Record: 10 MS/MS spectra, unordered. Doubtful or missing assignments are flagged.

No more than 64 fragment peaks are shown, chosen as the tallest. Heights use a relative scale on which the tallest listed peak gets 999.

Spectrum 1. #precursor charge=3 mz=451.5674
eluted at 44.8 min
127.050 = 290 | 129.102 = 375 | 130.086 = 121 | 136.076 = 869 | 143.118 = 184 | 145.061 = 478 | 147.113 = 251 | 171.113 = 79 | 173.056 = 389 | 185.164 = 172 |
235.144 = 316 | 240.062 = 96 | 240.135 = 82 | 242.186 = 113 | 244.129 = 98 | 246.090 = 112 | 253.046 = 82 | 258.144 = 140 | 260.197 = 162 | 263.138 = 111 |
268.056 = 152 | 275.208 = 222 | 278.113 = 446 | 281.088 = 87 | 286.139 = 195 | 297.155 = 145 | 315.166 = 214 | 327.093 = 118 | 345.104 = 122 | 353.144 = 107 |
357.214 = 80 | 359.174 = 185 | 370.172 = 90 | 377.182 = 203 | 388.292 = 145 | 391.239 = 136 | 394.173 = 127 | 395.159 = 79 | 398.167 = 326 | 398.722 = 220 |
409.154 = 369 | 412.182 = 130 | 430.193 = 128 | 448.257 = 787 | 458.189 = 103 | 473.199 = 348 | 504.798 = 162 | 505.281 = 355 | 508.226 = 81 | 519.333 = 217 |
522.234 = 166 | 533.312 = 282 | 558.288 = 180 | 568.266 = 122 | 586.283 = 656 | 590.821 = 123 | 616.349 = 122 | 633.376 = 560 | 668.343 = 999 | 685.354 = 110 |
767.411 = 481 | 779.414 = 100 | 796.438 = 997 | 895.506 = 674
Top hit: DGN[Deamidated]GIVYNMLKK
Assignment confidence: secure, 99%
Modified residues: deamidation on N3
Protein: Alpha-N-acetylgalactosaminide alpha-2,6-sialyltransferase 3 (ST6GALNAC3, Q8NDV1)
Observed mass: 1351.680 Da
Marked peaks:
y1-H2O	129.102
y1-NH3	130.086
Y immonium	136.076
GI-CO internal	143.118
a2	145.061
y1	147.113
GI internal	171.113
b2	173.056
VY-CO internal	235.144
LK internal	242.186
NM internal	246.090
VY internal	263.138
y2	275.208
YN internal	278.113
N[Deamidated]GI internal	286.139
b4-H2O	327.093
b4	345.104
NML internal	359.174
VYN internal	377.182
y3	388.292
y6^2	398.722
YNM internal	409.154
a5	430.193
y7^2	448.257
b5	458.189
y8^2	504.798
VYNM internal	508.226
y4	519.333
YNML internal	522.234
y9^2	533.312
y10^2	590.821
y5-NH3	616.349
y5	633.376
y6-NH3	779.414
y6	796.438
y7	895.506

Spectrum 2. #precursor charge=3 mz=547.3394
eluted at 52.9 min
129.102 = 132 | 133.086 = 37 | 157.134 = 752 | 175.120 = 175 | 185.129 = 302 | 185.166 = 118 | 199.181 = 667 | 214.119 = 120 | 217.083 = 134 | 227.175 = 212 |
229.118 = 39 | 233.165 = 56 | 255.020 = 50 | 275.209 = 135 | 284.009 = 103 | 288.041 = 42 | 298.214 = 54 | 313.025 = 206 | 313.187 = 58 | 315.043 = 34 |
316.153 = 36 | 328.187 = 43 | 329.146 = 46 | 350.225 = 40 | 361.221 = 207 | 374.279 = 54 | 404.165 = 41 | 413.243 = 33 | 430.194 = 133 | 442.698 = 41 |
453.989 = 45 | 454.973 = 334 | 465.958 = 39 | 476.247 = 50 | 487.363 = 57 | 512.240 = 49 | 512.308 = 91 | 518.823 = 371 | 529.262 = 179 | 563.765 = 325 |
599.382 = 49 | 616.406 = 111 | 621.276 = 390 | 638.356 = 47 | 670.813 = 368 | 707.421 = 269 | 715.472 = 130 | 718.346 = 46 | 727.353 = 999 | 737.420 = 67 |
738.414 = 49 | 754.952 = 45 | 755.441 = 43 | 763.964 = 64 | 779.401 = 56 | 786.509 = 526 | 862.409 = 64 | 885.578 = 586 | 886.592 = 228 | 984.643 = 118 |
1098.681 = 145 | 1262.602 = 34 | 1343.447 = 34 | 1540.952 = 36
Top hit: ILTDVNVVAVELVKK
Assignment confidence: secure, 99%
Modified residues: none
Protein: Serine/threonine-protein kinase ATR (ATR, Q13535)
Observed mass: 1638.996 Da
Marked peaks:
y1-H2O	129.102
a2	199.181
b2	227.175
y2	275.209
VNV internal	313.187
TDV internal	316.153
DVN internal	329.146
y3	374.279
AVEL internal	413.243
TDVN internal	430.194
y4	487.363
y11^2	599.382
y5	616.406
b6-H2O	638.356
y13^2	707.421
y6	715.472
b7-H2O	737.420
b7-NH3	738.414
y14-H2O^2	754.952
b7	755.441
y14^2	763.964
y7	786.509
y8	885.578
y9	984.643
y10	1098.681

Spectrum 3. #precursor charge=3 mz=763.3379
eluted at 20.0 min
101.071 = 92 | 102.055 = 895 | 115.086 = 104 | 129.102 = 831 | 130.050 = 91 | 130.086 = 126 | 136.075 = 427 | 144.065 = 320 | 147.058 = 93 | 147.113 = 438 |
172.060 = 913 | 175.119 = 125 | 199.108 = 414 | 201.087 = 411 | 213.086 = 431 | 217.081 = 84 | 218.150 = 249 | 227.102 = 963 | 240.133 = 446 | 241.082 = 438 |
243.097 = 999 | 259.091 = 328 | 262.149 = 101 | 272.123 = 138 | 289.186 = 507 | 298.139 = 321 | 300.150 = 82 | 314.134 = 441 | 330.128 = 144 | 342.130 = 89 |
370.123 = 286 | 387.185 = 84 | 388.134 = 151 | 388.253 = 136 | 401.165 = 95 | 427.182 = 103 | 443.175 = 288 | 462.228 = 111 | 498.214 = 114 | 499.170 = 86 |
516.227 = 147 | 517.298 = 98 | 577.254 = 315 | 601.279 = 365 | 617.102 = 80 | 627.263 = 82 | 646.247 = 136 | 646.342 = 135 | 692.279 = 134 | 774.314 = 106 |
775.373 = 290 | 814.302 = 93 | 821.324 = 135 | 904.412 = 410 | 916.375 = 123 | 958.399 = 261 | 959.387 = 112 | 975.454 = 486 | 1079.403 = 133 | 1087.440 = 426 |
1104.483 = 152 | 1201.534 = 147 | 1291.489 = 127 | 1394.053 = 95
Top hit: [Acetyl]-EAAEEKEEEPEAEEEEVAAK
Assignment confidence: secure, 99%
Modified residues: acetylation on the N-terminus
Protein: Neurofilament medium polypeptide (NEFM, P07197)
Observed mass: 2286.992 Da
Marked peaks:
E immonium	102.055
y1-H2O	129.102
y1-NH3	130.086
a1	144.065
y1	147.113
b1	172.060
EP-CO internal	199.108
AE internal	201.087
y2	218.150
EP internal	227.102
EE-H2O internal	241.082
b2	243.097
EE internal	259.091
AAE internal	272.123
y3	289.186
PEA internal	298.139
b3	314.134
AEE internal	330.128
EEE-H2O internal	370.123
EEK internal	387.185
EEE internal	388.134
y4	388.253
AAEE internal	401.165
EPEA internal	427.182
b4	443.175
EEKE internal	516.227
y5	517.298
y11^2	601.279
y6	646.342
y7	775.373
y8	904.412
b8	958.399
y9	975.454
b9	1087.440

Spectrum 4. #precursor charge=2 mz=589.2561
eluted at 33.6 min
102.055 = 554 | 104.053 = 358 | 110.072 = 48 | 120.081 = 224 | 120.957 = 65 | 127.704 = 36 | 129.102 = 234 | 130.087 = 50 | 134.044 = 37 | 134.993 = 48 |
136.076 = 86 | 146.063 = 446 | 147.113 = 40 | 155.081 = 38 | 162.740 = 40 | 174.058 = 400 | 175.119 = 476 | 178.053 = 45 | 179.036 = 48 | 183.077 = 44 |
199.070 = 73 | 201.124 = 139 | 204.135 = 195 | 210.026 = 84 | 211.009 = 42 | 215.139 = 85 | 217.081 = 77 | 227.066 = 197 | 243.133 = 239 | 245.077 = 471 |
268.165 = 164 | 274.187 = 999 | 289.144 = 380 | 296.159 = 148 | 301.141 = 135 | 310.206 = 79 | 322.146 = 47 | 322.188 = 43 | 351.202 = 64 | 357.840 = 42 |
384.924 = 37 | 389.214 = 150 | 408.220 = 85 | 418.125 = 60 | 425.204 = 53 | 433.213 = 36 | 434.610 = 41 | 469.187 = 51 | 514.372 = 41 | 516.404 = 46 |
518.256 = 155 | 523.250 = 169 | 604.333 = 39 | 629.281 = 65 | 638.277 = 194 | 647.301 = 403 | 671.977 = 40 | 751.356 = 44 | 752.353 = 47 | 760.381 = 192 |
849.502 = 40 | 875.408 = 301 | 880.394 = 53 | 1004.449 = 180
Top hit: [Acetyl]-MEDLEEDVR
Assignment confidence: secure, 99%
Modified residues: acetylation on the N-terminus
Protein: Proline/serine-rich coiled-coil protein 1 (PSRC1, Q6PGN9)
Observed mass: 1176.498 Da
Marked peaks:
E immonium	102.055
M immonium	104.053
a1	146.063
b1	174.058
y1	175.119
LE-CO internal	215.139
ED-CO internal	217.081
ED-H2O internal	227.066
LE internal	243.133
ED internal	245.077
y2	274.187
y3	389.214
b3	418.125
y4	518.256
y5-H2O	629.281
y5	647.301
y6	760.381
y7	875.408
y8	1004.449

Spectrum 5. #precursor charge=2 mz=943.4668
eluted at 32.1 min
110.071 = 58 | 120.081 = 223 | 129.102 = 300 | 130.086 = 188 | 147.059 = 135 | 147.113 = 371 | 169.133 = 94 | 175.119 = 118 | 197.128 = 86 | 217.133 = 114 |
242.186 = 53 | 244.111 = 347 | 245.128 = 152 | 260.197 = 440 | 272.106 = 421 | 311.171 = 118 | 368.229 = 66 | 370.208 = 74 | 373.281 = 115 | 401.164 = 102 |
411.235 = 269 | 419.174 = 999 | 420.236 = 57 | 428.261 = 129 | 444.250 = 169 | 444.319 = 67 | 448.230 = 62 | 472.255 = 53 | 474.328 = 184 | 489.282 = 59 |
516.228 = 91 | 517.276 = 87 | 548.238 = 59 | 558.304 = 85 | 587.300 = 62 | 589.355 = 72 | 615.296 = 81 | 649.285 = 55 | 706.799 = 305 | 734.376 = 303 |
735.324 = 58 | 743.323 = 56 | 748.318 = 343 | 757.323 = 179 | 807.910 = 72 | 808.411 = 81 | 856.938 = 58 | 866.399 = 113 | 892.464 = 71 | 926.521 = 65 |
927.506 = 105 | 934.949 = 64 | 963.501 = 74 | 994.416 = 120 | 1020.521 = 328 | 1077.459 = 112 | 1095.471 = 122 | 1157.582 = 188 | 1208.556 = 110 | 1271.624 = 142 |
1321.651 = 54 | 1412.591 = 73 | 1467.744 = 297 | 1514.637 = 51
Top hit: [Carbamyl]-MPFPVNHGASSEDTLLK
Assignment confidence: probable, 90%
Modified residues: carbamylation on the N-terminus
Protein: Ubiquitin carboxyl-terminal hydrolase isozyme L1 (UCHL1, P09936)
Observed mass: 1884.919 Da
Marked peaks:
H immonium	110.071
F immonium	120.081
y1-H2O	129.102
y1-NH3	130.086
a1	147.059
y1	147.113
PV-CO internal	169.133
PV internal	197.128
PF-CO internal	217.133
y2-H2O	242.186
a2	244.111
PF internal	245.128
y2	260.197
b2	272.106
PVN internal	311.171
y3	373.281
b3-H2O	401.164
b3	419.174
PVNH internal	448.230
y4	474.328
b4	516.228
a5	587.300
y5	589.355
b5	615.296
b12^2	649.285
b13^2	706.799
y14^2	734.376
b14-H2O^2	748.318
b14^2	757.323
y15^2	807.910
y15^2 isotope	808.411
b7	866.399
y8	892.464
prec-NH3^2	934.949
y9	963.501
y10	1020.521
y11	1157.582
y12	1271.624
b13	1412.591
y14	1467.744

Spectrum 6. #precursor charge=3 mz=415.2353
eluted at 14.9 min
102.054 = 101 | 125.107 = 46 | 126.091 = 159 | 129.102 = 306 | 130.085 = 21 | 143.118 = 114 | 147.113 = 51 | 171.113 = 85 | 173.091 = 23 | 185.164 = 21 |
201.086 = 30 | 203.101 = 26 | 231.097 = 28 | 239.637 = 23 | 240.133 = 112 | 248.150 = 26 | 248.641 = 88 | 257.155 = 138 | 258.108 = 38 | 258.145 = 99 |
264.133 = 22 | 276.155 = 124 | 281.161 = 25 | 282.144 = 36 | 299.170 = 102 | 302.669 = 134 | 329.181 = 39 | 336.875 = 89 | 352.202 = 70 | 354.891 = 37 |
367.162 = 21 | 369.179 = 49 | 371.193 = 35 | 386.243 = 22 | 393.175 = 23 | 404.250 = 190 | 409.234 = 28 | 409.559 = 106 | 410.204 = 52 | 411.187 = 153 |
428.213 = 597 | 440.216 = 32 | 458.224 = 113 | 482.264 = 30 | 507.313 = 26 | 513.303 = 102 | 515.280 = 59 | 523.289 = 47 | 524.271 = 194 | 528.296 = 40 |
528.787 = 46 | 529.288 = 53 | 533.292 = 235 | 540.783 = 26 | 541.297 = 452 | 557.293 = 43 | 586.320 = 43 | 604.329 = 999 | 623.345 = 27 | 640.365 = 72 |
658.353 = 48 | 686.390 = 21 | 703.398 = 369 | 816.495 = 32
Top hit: [Acetyl]-KQEIVAEKEK
Assignment confidence: secure, 99%
Modified residues: acetylation on the N-terminus
Protein: Coronin-1C (CORO1C, Q9ULV4)
Observed mass: 1242.684 Da
Marked peaks:
E immonium	102.054
y1-H2O	129.102
y1-NH3	130.085
a1	143.118
y1	147.113
b1	171.113
AE-CO internal	173.091
AE internal	201.086
QE internal	258.108
y2-H2O	258.145
y2	276.155
b2-H2O	281.161
b2-NH3	282.144
b2	299.170
y5^2	302.669
AEK internal	329.181
y6^2	352.202
QEI internal	371.193
y3-H2O	386.243
y3	404.250
prec-H2O^3	409.234
prec-NH3^3	409.559
b3-H2O	410.204
b3-NH3	411.187
b3	428.213
AEKE internal	458.224
a4	513.303
y4-H2O	515.280
b4-H2O	523.289
b4-NH3	524.271
y4	533.292
b9-NH3^2	540.783
b4	541.297
y5-H2O	586.320
y5	604.329
b5	640.365
y6	703.398

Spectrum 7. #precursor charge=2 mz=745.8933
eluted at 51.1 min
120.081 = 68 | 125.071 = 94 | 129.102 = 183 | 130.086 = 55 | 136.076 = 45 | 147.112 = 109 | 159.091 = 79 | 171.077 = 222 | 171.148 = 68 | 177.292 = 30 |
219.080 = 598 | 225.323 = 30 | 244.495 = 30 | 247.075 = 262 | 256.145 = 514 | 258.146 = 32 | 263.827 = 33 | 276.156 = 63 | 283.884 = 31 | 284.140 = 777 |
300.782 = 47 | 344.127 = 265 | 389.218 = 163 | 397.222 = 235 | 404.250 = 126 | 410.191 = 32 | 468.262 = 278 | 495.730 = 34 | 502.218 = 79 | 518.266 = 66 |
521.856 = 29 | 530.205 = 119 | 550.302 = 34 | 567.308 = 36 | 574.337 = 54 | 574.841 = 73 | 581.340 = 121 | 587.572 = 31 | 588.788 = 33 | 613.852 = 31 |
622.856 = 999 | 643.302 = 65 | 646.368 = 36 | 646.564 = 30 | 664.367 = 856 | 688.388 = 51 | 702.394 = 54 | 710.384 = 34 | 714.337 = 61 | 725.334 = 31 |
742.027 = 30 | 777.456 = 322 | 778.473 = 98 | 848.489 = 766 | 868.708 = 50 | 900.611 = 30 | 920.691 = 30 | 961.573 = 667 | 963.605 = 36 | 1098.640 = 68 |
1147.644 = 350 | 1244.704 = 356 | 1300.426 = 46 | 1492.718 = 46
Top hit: DMPWLALPYKEK
Assignment confidence: probable, 90%
Modified residues: none
Protein: Nucleoredoxin (NXN, Q6DKJ4)
Observed mass: 1489.772 Da
Marked peaks:
y1-H2O	129.102
y1-NH3	130.086
Y immonium	136.076
y1	147.112
W immonium	159.091
a2	219.080
b2	247.075
PW-CO internal	256.145
y2-H2O	258.146
y2	276.156
PW internal	284.140
b3	344.127
PYK internal	389.218
PWL internal	397.222
y3	404.250
PWLA internal	468.262
b4	530.205
y4	567.308
y9^2	574.337
y9^2 isotope	574.841
y10-H2O^2	613.852
y10^2	622.856
b5	643.302
y5-H2O	646.368
y5	664.367
y11^2	688.388
b6	714.337
y6	777.456
y7	848.489
y8	961.573
y9	1147.644
y10	1244.704

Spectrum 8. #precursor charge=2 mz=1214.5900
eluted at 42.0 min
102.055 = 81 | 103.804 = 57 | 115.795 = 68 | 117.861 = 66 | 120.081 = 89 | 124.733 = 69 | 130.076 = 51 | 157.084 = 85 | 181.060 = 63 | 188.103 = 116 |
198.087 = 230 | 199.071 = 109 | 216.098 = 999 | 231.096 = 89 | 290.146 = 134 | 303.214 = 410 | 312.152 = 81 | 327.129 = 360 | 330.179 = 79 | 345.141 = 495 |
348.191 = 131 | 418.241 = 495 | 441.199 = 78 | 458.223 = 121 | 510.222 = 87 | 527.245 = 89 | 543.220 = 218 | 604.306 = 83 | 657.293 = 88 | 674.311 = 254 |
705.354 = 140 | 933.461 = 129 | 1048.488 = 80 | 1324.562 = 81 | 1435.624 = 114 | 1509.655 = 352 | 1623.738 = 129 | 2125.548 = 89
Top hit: NTEISFILGQEFDEVTADDRK picked at isotope +1
Assignment confidence: probable, 85%
Runners-up: other [outside chance, 15%]
Modified residues: none
Protein: Fatty acid-binding protein, adipocyte (FABP4, P15090)
Observed mass: 2427.165 Da (M+1 peak)
Marked peaks:
E immonium	102.055
F immonium	120.081
a2	188.103
b2-H2O	198.087
b2-NH3	199.071
b2	216.098
TE internal	231.096
y2	303.214
b3-H2O	327.129
ISF-H2O internal	330.179
b3	345.141
ISF internal	348.191
y3	418.241
b4-NH3	441.199
b4	458.223
b5-H2O	527.245
y5	604.306
b6-H2O	674.311
y6	705.354
y8	933.461
y9	1048.488
y12-NH3	1435.624
b14	1623.738

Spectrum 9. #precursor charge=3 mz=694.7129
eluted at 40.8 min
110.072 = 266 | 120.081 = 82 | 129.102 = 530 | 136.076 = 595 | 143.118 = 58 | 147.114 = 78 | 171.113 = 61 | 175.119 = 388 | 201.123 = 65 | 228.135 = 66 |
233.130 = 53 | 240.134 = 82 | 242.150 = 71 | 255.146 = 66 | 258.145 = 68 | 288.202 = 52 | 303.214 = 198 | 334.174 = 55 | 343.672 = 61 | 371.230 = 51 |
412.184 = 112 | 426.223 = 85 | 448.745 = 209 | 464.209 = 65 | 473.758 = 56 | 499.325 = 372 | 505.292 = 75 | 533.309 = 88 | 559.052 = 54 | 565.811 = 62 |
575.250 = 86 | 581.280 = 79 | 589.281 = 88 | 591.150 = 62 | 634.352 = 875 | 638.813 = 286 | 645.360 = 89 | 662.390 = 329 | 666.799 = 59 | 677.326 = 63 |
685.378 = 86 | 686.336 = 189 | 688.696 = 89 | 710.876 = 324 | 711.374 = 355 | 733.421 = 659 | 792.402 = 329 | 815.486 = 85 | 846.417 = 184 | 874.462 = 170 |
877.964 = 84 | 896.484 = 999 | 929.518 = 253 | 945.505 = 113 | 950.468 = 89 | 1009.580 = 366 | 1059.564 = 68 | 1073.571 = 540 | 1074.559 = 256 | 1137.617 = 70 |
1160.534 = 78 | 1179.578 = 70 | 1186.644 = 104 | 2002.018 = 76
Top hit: KTVGIYPN[Deamidated]AQIYVTTEKR
Assignment confidence: secure, 99%
Modified residues: deamidation on N8
Protein: Alpha-N-acetylgalactosaminide alpha-2,6-sialyltransferase 3 (ST6GALNAC3, Q8NDV1)
Observed mass: 2081.117 Da
Marked peaks:
Y immonium	136.076
GI-CO internal	143.118
GI internal	171.113
y1	175.119
TV internal	201.123
EK-H2O internal	240.134
QI internal	242.150
EK internal	258.145
y2	303.214
GIY internal	334.174
TVGI internal	371.230
PN[Deamidated]AQ internal	412.184
y7^2	448.745
b5	499.325
y8^2	505.292
y4	533.309
y5	634.352
b6-NH3	645.360
b6	662.390
y12^2	710.876
y12^2 isotope	711.374
y6	733.421
y13^2	792.402
b8	874.462
y7	896.484
b9	945.505
y8	1009.580
b10	1073.571
y9	1137.617
b11	1186.644

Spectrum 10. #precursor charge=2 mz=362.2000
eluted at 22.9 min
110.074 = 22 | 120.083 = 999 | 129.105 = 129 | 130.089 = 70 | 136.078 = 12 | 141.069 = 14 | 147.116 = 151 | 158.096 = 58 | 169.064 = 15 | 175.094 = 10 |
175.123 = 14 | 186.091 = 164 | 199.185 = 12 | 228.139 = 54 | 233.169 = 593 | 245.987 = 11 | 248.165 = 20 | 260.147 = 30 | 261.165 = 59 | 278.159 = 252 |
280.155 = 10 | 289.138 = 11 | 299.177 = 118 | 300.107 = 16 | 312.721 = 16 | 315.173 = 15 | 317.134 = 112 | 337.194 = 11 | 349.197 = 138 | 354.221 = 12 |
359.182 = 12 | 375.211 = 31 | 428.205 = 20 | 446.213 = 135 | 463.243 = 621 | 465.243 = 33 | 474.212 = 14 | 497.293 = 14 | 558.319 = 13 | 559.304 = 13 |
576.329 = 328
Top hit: FINAMK
Assignment confidence: uncertain, 60%
Runners-up: other [uncertain, 40%]
Observed mass: 722.385 Da
Marked peaks:
F immonium	120.083
a2	233.169
y2	278.159
y4-NH3	446.213

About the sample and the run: The analysed material came from Homo sapiens. For digestion, trypsin was used. The spectra were recorded with HCD fragmentation.